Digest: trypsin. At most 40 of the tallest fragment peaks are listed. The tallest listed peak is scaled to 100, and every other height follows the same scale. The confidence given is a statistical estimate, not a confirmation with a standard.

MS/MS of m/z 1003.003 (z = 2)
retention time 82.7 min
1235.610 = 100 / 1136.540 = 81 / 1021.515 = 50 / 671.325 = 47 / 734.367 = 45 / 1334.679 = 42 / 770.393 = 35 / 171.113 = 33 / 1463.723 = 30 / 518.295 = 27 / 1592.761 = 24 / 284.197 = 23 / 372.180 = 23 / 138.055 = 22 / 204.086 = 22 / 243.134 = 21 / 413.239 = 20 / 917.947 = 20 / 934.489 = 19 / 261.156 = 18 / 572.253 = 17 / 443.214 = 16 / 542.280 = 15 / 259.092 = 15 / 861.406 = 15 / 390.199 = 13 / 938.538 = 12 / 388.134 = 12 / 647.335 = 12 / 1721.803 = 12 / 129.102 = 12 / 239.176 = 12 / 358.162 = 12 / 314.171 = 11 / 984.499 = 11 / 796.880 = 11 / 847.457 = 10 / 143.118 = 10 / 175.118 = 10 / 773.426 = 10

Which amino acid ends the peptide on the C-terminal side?
K, lysine.

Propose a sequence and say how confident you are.
VALEEEVVDSSISEKENK [99%]

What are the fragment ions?
y2 (261.156) | y3 (390.199) | y4 (518.295) | y5 (647.335) | y6 (734.367) | y7 (847.457) | y8 (934.489) | y9 (1021.515) | y10 (1136.540) | y11 (1235.610) | y12 (1334.679) | y13 (1463.723) | y14 (1592.761) | y14^2+ (796.880) | y15 (1721.803) | y15^2+ (861.406) | y16^2+ (917.947) | b2 (171.113) | b3 (284.197) | b4 (413.239) | b5 (542.280) | b6 (671.325) | b7 (770.393) | y1-H2O (129.102) | a2 (143.118) | internal LE (243.134) | internal EE (259.092) | internal ALE (314.171) | internal EEV (358.162) | internal EEE (388.134) | internal ALEE (443.214)

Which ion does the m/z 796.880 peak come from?
The signal at m/z 796.880 corresponds to y14^2+, namely the last 14 residues (EEVVDSSISEKENK), charge 2+.

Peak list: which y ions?
y2, y3, y4, y5, y6, y7, y8, y9, y10, y11, y12, y13, y14, y15 and y16.

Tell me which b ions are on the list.
b2, b3, b4, b5, b6 and b7.

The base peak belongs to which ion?
The ion y11 gives the peak at m/z 1235.610; it corresponds to the last 11 residues (VDSSISEKENK), charge 1+.